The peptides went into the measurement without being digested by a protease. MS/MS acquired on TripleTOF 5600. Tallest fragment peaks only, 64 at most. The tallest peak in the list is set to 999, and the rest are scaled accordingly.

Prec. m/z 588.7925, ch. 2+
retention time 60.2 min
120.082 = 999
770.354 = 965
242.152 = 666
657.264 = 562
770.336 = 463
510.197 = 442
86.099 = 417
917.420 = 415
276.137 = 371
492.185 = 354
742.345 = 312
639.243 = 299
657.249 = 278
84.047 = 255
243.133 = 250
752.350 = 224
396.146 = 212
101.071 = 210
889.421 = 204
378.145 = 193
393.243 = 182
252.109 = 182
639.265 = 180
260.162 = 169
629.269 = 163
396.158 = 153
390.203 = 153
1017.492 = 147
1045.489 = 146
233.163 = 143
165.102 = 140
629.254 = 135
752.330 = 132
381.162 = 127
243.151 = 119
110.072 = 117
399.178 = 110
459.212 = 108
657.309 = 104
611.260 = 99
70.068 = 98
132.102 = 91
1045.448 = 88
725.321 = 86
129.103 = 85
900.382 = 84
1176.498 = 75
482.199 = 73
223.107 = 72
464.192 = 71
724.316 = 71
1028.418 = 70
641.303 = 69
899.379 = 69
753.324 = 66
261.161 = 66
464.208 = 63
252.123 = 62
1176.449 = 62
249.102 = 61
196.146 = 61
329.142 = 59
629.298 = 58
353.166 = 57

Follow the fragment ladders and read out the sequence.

The neutral mass is 1175.570 Da for the 2+ precursor at m/z 588.7925.

b series, reading in from the N-terminus, initial value a proton (1.007):
b? 396.146: +395.139 = residues not identified by this step
b? 510.197: +114.051 = N
b? 657.264: +147.067 = F
b? 770.354: +113.090 = L/I
b? 917.420: +147.066 = F
b? 1045.489: +128.069 = Q
Taking water and the last b ion from MH+ leaves 113.08 = L/I

So far the sequence reads <395.139>NFLFQL, with masses in place of the unread parts. I and L are not distinguished.

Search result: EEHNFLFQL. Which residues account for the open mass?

395.139 Da is EEH, whose residues add up to 395.144.
Total: 1175.561 Da calculated, 1175.570 Da from the precursor.

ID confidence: 0.99
Fragment matches: y1+ 132.102 | y2+ 260.162 | b3+ 396.146 | b4+ 510.197 | b5+ 657.264 | b5++ 329.142 | b6+ 770.354 | b7+ 917.420 | b7++ 459.212 | b8+ 1045.489 | y2-H2O+ 242.152 | y2-NH3+ 243.133 | y3-NH3+ 390.203 | b3-H2O+ 378.145 | b4-H2O+ 492.185 | b5-H2O+ 639.243 | b6-H2O+ 752.330 | b6-NH3+ 753.324 | b7-NH3+ 900.382 | a4+ 482.199 | a5+ 629.269 | a7+ 889.421 | int. HN 252.109 | int. FL 261.161 | int. FQ 276.137 | int. HNF 399.178 | imm. L/I 86.099 | imm. Q 101.071 | imm. H 110.072 | imm. F 120.082